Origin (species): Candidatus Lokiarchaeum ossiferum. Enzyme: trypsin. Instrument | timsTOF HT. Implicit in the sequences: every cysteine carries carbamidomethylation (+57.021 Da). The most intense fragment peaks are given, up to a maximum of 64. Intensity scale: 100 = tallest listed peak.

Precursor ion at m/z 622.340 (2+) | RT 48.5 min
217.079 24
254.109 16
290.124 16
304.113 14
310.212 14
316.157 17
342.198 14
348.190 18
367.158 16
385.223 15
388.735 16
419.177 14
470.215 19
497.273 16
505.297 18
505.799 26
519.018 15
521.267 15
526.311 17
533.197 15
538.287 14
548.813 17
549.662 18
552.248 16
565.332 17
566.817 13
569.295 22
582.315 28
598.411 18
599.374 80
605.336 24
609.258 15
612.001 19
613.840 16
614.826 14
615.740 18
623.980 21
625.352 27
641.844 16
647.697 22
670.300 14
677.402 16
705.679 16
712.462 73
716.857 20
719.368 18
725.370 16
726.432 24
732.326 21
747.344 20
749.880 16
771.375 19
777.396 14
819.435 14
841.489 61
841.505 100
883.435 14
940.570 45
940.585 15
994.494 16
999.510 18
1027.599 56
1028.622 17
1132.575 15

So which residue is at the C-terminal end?
K, lysine.

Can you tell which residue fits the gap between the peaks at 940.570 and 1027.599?
A difference of 87.029 is observed; it matches serine (S), residue mass 87.032.

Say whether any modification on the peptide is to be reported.
No modifications to list.

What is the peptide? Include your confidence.
DTSVEIPEIIK (confidence 99%)

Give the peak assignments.
599.374 [y5] | 712.462 [y6 +I] | 841.505 [y7 +E] | 940.570 [y8 +V] | 1027.599 [y9 +S] | 217.079 [b2 +DT] | 304.113 [b3 +S] | 505.297 [y9-H2O++]

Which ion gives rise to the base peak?
Peak m/z 841.505 -> y7: the last 7 residues (EIPEIIK), charge 1+.

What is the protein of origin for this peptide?
Translation initiation factor 5A (NEF87_004014, A0ABY6HZ57), residues 60 to 70.

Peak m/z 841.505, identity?
The ion observed at m/z 841.505 is y7. It represents the last 7 residues (EIPEIIK), charge 1+.

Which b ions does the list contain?
b2 and b3.